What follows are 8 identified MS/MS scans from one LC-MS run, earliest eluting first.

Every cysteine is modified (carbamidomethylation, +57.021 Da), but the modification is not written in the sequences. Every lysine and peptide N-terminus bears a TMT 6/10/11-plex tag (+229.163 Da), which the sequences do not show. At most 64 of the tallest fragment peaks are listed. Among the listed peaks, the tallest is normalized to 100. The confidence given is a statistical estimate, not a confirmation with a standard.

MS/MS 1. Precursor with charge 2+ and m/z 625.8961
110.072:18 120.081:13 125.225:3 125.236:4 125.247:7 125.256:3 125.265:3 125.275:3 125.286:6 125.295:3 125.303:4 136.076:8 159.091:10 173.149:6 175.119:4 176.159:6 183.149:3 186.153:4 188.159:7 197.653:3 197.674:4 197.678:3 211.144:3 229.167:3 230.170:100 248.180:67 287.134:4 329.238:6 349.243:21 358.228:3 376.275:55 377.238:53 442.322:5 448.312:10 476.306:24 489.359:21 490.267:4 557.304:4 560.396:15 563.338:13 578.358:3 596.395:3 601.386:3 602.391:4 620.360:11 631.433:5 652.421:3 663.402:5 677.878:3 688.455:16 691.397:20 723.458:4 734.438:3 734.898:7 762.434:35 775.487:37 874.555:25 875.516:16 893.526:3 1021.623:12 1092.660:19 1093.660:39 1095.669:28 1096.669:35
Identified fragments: 376.275 y_1 +K, 489.359 y_2 +I, 560.396 y_3 +A, 631.433 y_4 +A, 688.455 y_5 +G, 775.487 y_6 +S, 874.555 y_7 +V, 377.238 b_1 +F, 476.306 b_2 +V, 563.338 b_3 +S, 620.360 b_4 +G, 691.397 b_5 +A, 762.434 b_6 +A, 875.516 b_7 +I, 349.243 a_1, 448.312 a_2, 663.402 a_5, 734.438 a_6, 287.134 int SGAA, 120.081 F immonium, 230.170 intact tag
Call: FVSGAAIK
Posterior probability: 0.99

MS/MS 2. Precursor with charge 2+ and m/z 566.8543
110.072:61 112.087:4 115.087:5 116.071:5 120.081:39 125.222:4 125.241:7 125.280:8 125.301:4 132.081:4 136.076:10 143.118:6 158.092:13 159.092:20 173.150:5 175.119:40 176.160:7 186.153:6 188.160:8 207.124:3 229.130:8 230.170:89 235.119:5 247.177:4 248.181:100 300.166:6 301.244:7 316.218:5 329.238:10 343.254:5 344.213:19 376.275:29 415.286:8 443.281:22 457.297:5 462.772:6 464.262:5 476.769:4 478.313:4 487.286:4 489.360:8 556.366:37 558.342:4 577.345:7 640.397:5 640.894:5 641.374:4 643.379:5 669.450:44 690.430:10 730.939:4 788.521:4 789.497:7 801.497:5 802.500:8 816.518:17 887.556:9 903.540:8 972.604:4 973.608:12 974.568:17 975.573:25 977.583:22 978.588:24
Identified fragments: 175.119 y_1 +R, 464.262 y_4 +FAA, 577.345 y_5 +L, 690.430 y_6 +L, 789.497 y_7 +V, 344.213 b_1 +N, 443.281 b_2 +V, 556.366 b_3 +L, 669.450 b_4 +L, 816.518 b_5 +F, 887.556 b_6 +A, 158.092 y_1-NH3, 229.130 y_2-NH3, 300.166 y_3-NH3, 316.218 a_1, 415.286 a_2, 788.521 a_5, 558.342 precursor-NH3(2+), 112.087 R-NH3 immonium, 120.081 F immonium, 230.170 intact tag
Call: NVLLFAAR
Posterior probability: 0.99

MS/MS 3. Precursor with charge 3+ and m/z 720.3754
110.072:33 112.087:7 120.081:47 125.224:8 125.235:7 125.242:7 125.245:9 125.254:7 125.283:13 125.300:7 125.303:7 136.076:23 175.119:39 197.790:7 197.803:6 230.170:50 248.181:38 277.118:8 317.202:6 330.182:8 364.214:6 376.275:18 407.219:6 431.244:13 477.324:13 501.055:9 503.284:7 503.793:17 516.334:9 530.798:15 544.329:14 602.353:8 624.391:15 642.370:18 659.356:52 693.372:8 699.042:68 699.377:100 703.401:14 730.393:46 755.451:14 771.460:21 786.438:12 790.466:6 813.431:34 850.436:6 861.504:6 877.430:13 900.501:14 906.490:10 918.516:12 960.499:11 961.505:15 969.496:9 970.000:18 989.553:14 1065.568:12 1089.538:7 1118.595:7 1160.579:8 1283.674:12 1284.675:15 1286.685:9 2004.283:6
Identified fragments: 175.119 y_1 +R, 503.793 y_8(2+), 317.202 b_1 +S, 431.244 b_2 +N, 544.329 b_3 +I, 659.356 b_4 +D, 730.393 b_5 +A, 877.430 b_6 +M[Oxidation], 642.370 y_5-NH3, 755.451 y_6-NH3, 918.516 y_7-NH3, 989.553 y_8-NH3, 1118.595 y_9-NH3, 813.431 b_6-CH4SO, 960.499 b_7-CH4SO, 1089.538 b_8-CH4SO, 1160.579 b_9-CH4SO, 516.334 a_3, 699.042 precursor-CH4SO(3+), 112.087 R-NH3 immonium, 120.081 F immonium, 136.076 Y immonium, 230.170 intact tag, 699.377 precursor-CH4SO(3+) M+1
Call: SNIDAM[Oxidation]FEAYITNLRR
Posterior probability: 0.99

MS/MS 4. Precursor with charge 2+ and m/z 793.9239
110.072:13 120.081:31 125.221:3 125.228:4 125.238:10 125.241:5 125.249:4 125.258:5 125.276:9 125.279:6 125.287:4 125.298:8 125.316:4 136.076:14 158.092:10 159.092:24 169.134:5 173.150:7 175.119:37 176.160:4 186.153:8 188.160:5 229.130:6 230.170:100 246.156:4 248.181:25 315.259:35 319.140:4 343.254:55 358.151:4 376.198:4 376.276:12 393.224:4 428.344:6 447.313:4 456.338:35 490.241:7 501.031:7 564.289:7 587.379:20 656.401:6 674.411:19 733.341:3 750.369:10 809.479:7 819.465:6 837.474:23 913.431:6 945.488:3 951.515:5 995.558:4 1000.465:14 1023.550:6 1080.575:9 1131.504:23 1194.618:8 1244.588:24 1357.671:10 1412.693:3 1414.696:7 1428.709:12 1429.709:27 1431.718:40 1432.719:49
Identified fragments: 175.119 y_1 +R, 246.156 y_2 +A, 393.224 y_3 +F, 564.289 y_5 +GN, 750.369 y_6 +W, 913.431 y_7 +Y, 1000.465 y_8 +S, 1131.504 y_9 +M, 1244.588 y_10 +L, 343.254 b_1 +L, 456.338 b_2 +L, 587.379 b_3 +M, 674.411 b_4 +S, 837.474 b_5 +Y, 1023.550 b_6 +W, 1080.575 b_7 +G, 1194.618 b_8 +N, 158.092 y_1-NH3, 229.130 y_2-NH3, 376.198 y_3-NH3, 490.241 y_4-NH3, 733.341 y_6-NH3, 656.401 b_4-H2O, 819.465 b_5-H2O, 315.259 a_1, 428.344 a_2, 809.479 a_5, 995.558 a_6, 319.140 int GNF, 358.151 int WGN, 120.081 F immonium, 136.076 Y immonium, 159.092 W immonium, 230.170 intact tag
Call: LLMSYWGNFAR
Posterior probability: 0.99

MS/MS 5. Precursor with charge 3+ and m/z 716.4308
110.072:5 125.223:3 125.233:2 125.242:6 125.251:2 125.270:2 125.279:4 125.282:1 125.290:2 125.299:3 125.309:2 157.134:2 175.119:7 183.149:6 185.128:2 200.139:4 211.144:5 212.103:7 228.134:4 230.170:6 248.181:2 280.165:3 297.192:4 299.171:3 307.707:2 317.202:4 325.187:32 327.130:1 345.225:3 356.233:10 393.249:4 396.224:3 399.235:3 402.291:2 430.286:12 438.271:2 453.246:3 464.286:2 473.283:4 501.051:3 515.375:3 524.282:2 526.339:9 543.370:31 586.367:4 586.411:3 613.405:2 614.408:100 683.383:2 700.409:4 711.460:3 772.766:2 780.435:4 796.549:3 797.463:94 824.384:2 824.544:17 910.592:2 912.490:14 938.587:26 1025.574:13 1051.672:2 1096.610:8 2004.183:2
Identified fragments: 175.119 y_1 +R, 345.225 y_3 +AV, 473.283 y_4 +Q, 586.367 y_5 +I, 700.409 y_6 +N, 797.463 y_7 +P, 399.235 y_7(2+), 912.490 y_8 +D, 1025.574 y_9 +I, 1096.610 y_10 +A, 317.202 b_1 +S, 430.286 b_2 +L, 543.370 b_3 +L, 614.408 b_4 +A, 711.460 b_5 +P, 824.544 b_6 +L, 938.587 b_7 +N, 1051.672 b_8 +L, 683.383 y_6-NH3, 780.435 y_7-NH3, 402.291 a_2, 515.375 a_3, 586.411 a_4, 796.549 a_6, 910.592 a_7, 157.134 int LA-CO, 183.149 int PL-CO, 185.128 int LA, 200.139 int LN-CO, 211.144 int PL, 212.103 int PN, 228.134 int LN, 299.171 int NLA, 325.187 int PLN, 327.130 int DPN, 396.224 int APLN, 438.271 int PLNL, 453.246 int PNIQ, 524.282 int PNIQA, 230.170 intact tag
Call: SLLAPLNLAIDPNIQAVR
Posterior probability: 0.99

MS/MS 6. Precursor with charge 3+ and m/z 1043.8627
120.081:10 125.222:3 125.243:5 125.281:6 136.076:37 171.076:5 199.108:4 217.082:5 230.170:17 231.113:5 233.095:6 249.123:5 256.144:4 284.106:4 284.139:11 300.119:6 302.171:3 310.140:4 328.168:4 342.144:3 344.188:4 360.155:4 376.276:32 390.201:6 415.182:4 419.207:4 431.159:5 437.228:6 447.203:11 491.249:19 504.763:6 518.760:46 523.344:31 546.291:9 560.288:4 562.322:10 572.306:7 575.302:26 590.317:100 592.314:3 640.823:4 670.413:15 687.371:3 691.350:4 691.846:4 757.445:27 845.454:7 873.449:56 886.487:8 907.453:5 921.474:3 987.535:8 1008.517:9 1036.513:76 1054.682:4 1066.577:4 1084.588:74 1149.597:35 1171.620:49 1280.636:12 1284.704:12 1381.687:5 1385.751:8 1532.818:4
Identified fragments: 376.276 y_1 +K, 523.344 y_2 +F, 670.413 y_3 +F, 757.445 y_4 +S, 886.487 y_5 +E, 987.535 y_6 +T, 1084.588 y_7 +P, 1171.620 y_8 +S, 1284.704 y_9 +L, 1385.751 y_10 +T, 1532.818 y_11 +F, 390.201 b_1 +C, 491.249 b_2 +T, 590.317 b_3 +V, 687.371 b_4 +P, 873.449 b_5 +W, 1036.513 b_6 +Y, 1149.597 b_7 +I, 1280.636 b_8 +M, 1381.687 b_9 +T, 1066.577 y_7-H2O, 572.306 b_3-H2O, 562.322 a_3, 845.454 a_5, 1008.517 a_6, 199.108 int PT, 217.082 int SE, 231.113 int FT-H2O, 233.095 int MT, 249.123 int FT, 256.144 int PW-CO, 284.139 int PW, 302.171 int TLS, 415.182 int SPTE, 447.203 int PWY, 560.288 int PWYI, 120.081 F immonium, 136.076 Y immonium, 230.170 intact tag
Call: CTVPWYIMTSEFTLSPTESFFK
Posterior probability: 0.99

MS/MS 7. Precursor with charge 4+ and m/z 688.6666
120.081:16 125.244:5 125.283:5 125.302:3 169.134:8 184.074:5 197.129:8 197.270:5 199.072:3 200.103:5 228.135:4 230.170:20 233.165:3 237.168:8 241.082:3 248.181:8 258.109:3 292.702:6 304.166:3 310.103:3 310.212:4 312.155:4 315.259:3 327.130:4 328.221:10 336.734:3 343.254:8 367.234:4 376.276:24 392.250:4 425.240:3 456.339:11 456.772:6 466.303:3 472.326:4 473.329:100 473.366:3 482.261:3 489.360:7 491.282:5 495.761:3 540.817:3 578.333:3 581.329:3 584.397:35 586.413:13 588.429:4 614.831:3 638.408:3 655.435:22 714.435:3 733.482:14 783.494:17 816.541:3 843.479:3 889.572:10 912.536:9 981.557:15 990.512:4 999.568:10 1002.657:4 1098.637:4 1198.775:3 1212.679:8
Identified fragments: 376.276 y_1 +K, 473.329 y_2 +P, 237.168 y_2(2+), 586.413 y_3 +L, 733.482 y_4 +F, 889.572 y_6 +GV, 1002.657 y_7 +L, 1198.775 y_9 +PV, 343.254 b_1 +L, 456.339 b_2 +L, 584.397 b_3 +Q, 655.435 b_4 +A, 783.494 b_5 +Q, 912.536 b_6 +E, 999.568 b_7 +S, 1098.637 b_8 +V, 1212.679 b_10 +GG, 638.408 b_4-NH3, 981.557 b_7-H2O, 315.259 a_1, 169.134 int PV-CO, 197.129 int PV, 200.103 int QA, 228.135 int GGI, 258.109 int QE, 304.166 int GVF, 310.212 int PVL, 312.155 int DPV, 367.234 int PVLG, 425.240 int IDPV, 466.303 int PVLGV, 120.081 F immonium, 230.170 intact tag
Call: LLQAQESVGGIIDPVLGVFLPK
Posterior probability: 0.99
Likely interfering peptide: LQTAAEM[Oxidation]FLEVVLK, 3+, precursor 689.41. Ions: 489.360 y_2, 588.429 y_3, 714.435 b_5, 816.541 y_5, 843.479 b_6, 990.512 b_7

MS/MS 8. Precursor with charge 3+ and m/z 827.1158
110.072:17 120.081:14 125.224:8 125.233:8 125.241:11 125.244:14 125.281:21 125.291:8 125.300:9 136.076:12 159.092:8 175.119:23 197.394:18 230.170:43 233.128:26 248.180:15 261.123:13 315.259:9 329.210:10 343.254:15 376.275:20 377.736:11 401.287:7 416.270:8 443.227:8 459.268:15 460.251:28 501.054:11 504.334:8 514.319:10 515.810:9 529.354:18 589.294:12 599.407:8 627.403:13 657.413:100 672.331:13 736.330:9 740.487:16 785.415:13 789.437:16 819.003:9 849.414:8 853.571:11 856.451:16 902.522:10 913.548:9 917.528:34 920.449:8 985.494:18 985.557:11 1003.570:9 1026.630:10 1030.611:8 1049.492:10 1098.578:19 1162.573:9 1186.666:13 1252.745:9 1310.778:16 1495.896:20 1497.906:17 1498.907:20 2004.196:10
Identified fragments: 175.119 y_1 +R, 460.251 y_4 +PTS, 589.294 y_5 +E, 736.330 y_6 +M[Oxidation], 849.414 y_7 +L, 920.449 y_8 +A, 1049.492 y_9 +E, 1162.573 y_10 +L, 416.270 b_2 +VS, 529.354 b_3 +I, 657.413 b_4 +Q, 917.528 b_6 +PY, 1030.611 b_7 +I, 443.227 y_4-NH3, 672.331 y_6-CH4SO, 785.415 y_7-CH4SO, 856.451 y_8-CH4SO, 985.494 y_9-CH4SO, 1098.578 y_10-CH4SO, 1186.666 b_9-H2O, 136.076 Y immonium, 230.170 intact tag
Call: VSIQPYISSILEALM[Oxidation]EPTSR
Posterior probability: 0.99

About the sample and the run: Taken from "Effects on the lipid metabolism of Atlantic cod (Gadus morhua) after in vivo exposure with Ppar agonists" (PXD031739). The sample was obtained from Gadus morhua. Juvenile male Atlantic cod were injected with the Ppar agonists WY-14,643 or GW501516 at low and high dose, or with solvent control. Liver proteomics with TMT 10-plex labelling was used to study effects on lipid metabolism. Liver lysed in urea, trypsin digested, TMT 10-plex labelled, high-pH reversed-phase fractionated into 8 fractions, 2-hour nano-LC gradient, Q Exactive HF. Cleavage enzyme: trypsin. Tandem mass spectra were obtained by HCD.